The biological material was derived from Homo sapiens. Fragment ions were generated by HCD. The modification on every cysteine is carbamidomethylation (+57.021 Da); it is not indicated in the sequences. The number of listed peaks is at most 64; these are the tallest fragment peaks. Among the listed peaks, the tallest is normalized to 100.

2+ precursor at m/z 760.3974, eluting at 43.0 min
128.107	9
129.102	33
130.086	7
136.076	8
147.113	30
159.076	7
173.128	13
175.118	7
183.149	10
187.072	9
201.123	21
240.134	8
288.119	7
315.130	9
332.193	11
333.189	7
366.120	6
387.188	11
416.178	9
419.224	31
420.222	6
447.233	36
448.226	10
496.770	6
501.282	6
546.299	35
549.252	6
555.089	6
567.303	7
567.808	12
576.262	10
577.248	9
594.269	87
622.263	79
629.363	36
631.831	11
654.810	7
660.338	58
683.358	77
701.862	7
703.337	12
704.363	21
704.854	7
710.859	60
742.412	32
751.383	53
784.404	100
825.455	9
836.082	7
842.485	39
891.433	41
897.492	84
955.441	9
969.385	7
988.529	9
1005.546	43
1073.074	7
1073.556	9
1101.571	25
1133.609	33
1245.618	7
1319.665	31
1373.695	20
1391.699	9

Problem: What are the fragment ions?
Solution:
ion	m/z
y1-H2O	129.10
y1-NH3	130.09
imm(Y)	136.08
y1	147.11
internal-TG	159.08
a2	173.13
internal-GE	187.07
b2	201.12
b3-H2O	240.13
internal-TGE	288.12
internal-GEQ	315.13
y3	332.19
b4	387.19
internal-TGEQ	416.18
y4	419.22
y10^2+	567.30
y6	629.36
y11^2+	631.83
y12^2+	660.34
y13-H2O^2+	701.86
y13^2+	710.86
p-H2O^2+	751.38
y8-NH3	825.46
y8	842.49
b8	891.43
y9-NH3	988.53
y9	1005.55
b10	1101.57
y10	1133.61
b12	1245.62
y12	1319.67
b13	1373.70

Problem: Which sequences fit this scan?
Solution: VTGEQYGRPISGQK - very strong

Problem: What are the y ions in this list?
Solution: y1, y3, y4, y6, y8, y9, y10, y11, y12 and y13.

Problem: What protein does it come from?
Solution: Stromal cell-derived factor 2 (SDF2, Q99470), residues 161 to 174.